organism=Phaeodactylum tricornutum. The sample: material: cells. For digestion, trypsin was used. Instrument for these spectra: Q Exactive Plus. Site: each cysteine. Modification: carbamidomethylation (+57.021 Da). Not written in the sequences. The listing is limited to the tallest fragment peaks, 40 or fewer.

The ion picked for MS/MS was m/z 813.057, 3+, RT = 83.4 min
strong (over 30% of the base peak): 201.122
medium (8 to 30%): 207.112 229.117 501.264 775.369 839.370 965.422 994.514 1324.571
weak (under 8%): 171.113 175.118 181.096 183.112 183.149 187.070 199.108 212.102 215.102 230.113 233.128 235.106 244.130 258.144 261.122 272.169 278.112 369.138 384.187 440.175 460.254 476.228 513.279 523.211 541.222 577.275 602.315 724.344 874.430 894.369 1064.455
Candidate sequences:
* DLPPIELTLDDYNVDFTGM(ox)PR (0.90)
Formula: C108H165N25O37S
Theoretical neutral mass: 2436.1519 Da
Matched intensity: 50%
Protein: Uncharacterized protein (PTTT1_LOCUS16745, A0A8J9SJL1)
Protein positions: 229-249
Neutral mass: 2436.149 Da
Residues the ladder does not order: D1-L2, P3-V14, G18-M19
Labelled peaks: {"y1": 175.118, "a2": 201.122, "int. VD": 215.102, "b2": 229.117, "y2": 272.169, "int. YN": 278.112, "y4": 476.228, "y5-CH4SO": 513.279, "y5": 577.275, "y6": 724.344, "y7-CH4SO": 775.369, "y7": 839.370}